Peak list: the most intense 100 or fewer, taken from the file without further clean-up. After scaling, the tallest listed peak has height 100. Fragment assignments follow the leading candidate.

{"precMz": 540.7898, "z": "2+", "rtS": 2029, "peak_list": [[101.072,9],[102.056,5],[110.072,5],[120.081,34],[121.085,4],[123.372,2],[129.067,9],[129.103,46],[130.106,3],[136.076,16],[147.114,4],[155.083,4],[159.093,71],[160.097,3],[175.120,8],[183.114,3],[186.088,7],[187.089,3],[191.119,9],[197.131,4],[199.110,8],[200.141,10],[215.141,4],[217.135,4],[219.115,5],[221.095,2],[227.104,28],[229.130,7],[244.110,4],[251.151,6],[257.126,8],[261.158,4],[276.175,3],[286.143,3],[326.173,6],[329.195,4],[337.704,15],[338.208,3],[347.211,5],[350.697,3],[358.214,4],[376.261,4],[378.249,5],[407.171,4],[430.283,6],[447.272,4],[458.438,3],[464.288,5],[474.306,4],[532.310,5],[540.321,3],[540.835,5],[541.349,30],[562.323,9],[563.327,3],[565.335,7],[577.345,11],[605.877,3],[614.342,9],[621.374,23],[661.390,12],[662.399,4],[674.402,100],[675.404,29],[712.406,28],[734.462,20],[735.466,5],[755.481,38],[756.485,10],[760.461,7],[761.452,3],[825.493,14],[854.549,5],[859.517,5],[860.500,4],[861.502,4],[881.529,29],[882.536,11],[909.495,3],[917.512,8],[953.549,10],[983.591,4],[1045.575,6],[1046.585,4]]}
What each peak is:
* 175.12 = y1+ +R
* 430.28 = y4+ +IAA
* 577.35 = y5+ +F
* 674.40 = y6+ +P
* 337.70 = y6++
* 917.51 = y8+ +GW
* 221.10 = b2+ +YG
* 407.17 = b3+ +W
* 229.13 = y2-NH3+
* 329.20 = y6-NH3++
* 358.21 = internal PFI
* 120.08 = imm(F)
* 136.08 = imm(Y)
* 159.09 = imm(W)
* 121.09 = imm(F) isotope
* 160.10 = imm(W) isotope
* 338.21 = y6++ isotope
* 675.40 = y6+ isotope
Suggested sequence: YGWPFIAAR
Probability: 99%
Runners-up: none in contention
Mods: none
Elemental formula: C54H73N13O11
Calculated mass: 1079.5553 Da
Explained intensity: 37%
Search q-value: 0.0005
From protein: Sporulation protein YqfD (DEACI_1273, A0A8S0Y4Z4)
Protein positions: 75-83
Taxon: Acididesulfobacillus acetoxydans
Probable co-eluting peptide: GAGAIFTFGLK, 2+, precursor 541.31. Ions: b2+ 129.07, y1+ 147.11, b3+ 186.09, b4+ 257.13, y4+ 464.29, y5+ 565.34, y6+ 712.41, y7+ 825.49, y9+ 953.55

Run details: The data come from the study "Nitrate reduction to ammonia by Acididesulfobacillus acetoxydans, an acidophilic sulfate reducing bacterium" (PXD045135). Sample from Acididesulfobacillus acetoxydans. Proteins were subjected to digestion with trypsin. Fragment spectra were generated by HCD and measured on Orbitrap Exploris 480.